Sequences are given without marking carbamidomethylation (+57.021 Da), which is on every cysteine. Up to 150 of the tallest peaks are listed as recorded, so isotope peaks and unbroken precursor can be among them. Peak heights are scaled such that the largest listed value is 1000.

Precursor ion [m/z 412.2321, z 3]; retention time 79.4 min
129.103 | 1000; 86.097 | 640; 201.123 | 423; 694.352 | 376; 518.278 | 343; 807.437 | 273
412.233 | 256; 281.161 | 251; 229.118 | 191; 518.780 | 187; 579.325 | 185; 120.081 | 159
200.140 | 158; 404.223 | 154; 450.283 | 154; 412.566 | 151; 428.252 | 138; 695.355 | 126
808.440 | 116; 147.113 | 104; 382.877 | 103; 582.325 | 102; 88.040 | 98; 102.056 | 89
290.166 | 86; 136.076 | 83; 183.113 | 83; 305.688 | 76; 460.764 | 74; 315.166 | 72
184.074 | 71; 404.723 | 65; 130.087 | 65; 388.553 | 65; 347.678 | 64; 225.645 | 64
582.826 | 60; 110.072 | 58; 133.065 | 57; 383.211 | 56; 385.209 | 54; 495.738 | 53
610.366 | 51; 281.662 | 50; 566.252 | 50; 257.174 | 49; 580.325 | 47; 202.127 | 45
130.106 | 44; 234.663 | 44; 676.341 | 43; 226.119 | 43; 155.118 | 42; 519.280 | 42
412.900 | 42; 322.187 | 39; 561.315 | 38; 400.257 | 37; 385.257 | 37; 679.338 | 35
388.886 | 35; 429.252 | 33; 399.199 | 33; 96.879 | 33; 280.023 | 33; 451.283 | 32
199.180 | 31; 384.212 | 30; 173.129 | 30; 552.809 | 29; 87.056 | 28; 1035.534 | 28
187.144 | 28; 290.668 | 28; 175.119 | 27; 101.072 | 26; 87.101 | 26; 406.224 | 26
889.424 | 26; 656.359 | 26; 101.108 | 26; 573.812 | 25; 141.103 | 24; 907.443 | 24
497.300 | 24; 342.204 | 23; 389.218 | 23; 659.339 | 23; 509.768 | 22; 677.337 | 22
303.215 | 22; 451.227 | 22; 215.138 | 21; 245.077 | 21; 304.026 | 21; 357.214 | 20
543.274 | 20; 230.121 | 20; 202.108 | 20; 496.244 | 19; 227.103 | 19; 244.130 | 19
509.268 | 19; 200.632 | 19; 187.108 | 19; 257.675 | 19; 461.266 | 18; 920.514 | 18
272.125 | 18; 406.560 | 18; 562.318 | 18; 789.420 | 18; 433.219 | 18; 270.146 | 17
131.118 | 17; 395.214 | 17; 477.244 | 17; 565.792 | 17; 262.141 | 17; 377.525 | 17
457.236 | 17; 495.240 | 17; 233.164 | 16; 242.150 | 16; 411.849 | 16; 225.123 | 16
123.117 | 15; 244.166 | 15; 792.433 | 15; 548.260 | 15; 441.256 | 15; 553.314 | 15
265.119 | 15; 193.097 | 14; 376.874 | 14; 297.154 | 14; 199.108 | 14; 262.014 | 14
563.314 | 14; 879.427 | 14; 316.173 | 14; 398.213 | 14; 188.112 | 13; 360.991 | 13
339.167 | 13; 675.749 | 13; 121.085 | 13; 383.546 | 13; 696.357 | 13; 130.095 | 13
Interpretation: AKDILDEFRK (confident, 99%)
Molecular formula: C55H91N15O17
Calculated monoisotopic mass: 1233.6717 Da
Backbone bonds with an ion: 9 of 9
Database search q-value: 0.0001
Measured neutral mass: 1233.674 Da
Annotation: 86.097 is imm(L/I) | 87.101 is imm(L/I) 13C | 88.040 is imm(D) | 101.108 is imm(K) | 102.056 is imm(E) | 120.081 is imm(F) | 121.085 is imm(F) 13C | 129.103 is y(1)-H2O | 130.087 is y(1)-NH3 | 130.106 is y(1)-H2O 13C | 147.113 is y(1) | 183.113 is b(2)-NH3 | 200.140 is b(2) | 201.123 is internal DI-CO | 202.127 is internal DI-CO 13C | 225.645 is y(3) 2+ | 229.118 is internal DI | 230.121 is internal DI 13C | 244.130 is internal KD | 245.077 is internal DE | 281.161 is y(4)-H2O 2+ | 281.662 is y(4)-H2O 2+ 13C | 290.166 is y(4) 2+ | 290.668 is y(4) 2+ 13C | 297.154 is b(3)-H2O | 303.215 is y(2) | 315.166 is b(3) | 316.173 is b(3) 13C | 339.167 is y(5)-NH3 2+ | 342.204 is internal DIL | 347.678 is y(5) 2+ | 357.214 is internal KDI | 388.553 is y(9) 3+ | 388.886 is y(9) 3+ 13C | 389.218 is y(9) 3+ 13C2 | 395.214 is y(6)-H2O 2+ | 400.257 is a(4) | 404.223 is y(6) 2+ | 404.723 is y(6) 2+ 13C | 406.224 is prec-H2O 3+ | 406.560 is prec-H2O 3+ 13C | 412.233 is prec 3+ | 412.566 is prec 3+ 13C | 412.900 is prec 3+ 13C2 | 428.252 is b(4) | 429.252 is b(4) 13C | 433.219 is internal EFR | 450.283 is y(3) | 451.283 is y(3) 13C | 460.764 is y(7) 2+ | 461.266 is y(7) 2+ 13C | 509.268 is y(8)-H2O 2+ | 509.768 is y(8)-NH3 2+ | 518.278 is y(8) 2+ | 518.780 is y(8) 2+ 13C | 519.280 is y(8) 2+ 13C2 | 561.315 is y(4)-H2O | 562.318 is y(4)-H2O 13C | 573.812 is y(9)-NH3 2+ | 579.325 is y(4) | 580.325 is y(4) 13C | 582.325 is y(9) 2+ | 582.826 is y(9) 2+ 13C | 656.359 is b(6) | 676.341 is y(5)-H2O | 694.352 is y(5) | 695.355 is y(5) 13C | 696.357 is y(5) 13C2 | 789.420 is y(6)-H2O | 807.437 is y(6) | 808.440 is y(6) 13C | 920.514 is y(7)

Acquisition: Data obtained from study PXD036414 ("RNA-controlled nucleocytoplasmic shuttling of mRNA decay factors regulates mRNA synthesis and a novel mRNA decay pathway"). The biological material was derived from Saccharomyces cerevisiae. Proteolysis: trypsin. Run on Q Exactive, fragmented with HCD.